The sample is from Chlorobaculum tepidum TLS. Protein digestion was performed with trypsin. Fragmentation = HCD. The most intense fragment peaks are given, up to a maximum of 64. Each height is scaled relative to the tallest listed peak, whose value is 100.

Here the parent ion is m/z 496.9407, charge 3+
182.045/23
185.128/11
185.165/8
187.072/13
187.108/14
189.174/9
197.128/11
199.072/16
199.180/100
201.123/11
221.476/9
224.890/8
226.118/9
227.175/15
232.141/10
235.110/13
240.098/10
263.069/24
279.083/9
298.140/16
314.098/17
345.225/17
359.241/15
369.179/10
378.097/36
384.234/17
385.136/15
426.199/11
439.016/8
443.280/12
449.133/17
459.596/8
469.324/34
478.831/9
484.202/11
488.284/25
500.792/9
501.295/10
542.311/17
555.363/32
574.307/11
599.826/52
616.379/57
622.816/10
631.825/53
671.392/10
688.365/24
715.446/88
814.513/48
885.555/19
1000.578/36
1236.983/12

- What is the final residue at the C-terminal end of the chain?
  Residue: arginine (R).

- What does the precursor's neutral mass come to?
  1487.800 Da; that is (m/z − 1.00728) times 3.

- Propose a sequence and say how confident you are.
  - LIDM(+15.99)DAVVKEALR, 99%

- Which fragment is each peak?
  185.128 -> int. AL, 187.072 -> int. DA, 199.180 -> a2, 227.175 -> b2, 263.069 -> int. DM(+15.99), 359.241 -> y3, 378.097 -> int. DM(+15.99)D, 443.280 -> y8^2, 449.133 -> int. DM(+15.99)DA, 488.284 -> y4, 500.792 -> y9^2, 501.295 -> y9^2 isotope, 542.311 -> y10-64^2, 574.307 -> y10^2, 599.826 -> y11-64^2, 616.379 -> y5, 622.816 -> y11-18^2, 631.825 -> y11^2, 688.365 -> y12^2, 715.446 -> y6, 814.513 -> y7, 885.555 -> y8, 1000.578 -> y9